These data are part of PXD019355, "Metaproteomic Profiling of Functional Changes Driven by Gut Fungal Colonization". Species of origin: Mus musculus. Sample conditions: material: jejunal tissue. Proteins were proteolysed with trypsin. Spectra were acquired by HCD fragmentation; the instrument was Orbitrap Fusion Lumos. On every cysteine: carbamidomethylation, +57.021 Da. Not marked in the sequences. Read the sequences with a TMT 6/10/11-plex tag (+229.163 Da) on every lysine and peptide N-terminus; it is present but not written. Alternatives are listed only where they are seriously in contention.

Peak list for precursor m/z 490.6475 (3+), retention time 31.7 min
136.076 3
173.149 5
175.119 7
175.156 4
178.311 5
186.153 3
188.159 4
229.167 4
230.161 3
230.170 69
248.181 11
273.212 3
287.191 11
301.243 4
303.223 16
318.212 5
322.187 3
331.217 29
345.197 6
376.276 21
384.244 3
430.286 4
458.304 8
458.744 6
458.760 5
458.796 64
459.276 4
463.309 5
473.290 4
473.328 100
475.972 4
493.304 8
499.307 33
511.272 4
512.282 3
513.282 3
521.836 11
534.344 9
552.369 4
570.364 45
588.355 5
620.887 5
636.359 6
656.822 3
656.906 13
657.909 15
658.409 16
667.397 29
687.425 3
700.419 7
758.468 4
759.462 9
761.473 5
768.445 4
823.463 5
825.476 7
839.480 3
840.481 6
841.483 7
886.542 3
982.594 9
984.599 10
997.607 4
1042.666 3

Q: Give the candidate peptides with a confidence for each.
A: TPPKDPK
Match probability: 95%

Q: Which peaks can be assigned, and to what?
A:
* 473.33 = y2
* 230.17 = cleaved tag
* 570.36 = y6²⁺
* 499.31 = b5²⁺
* 667.40 = PPKD internal
* 331.22 = b1
* 376.28 = y1
* 303.22 = a1
* 521.84 = y5²⁺
* 588.36 = y3
* 552.37 = PPK internal
* 997.61 = b5
* 1042.67 = y5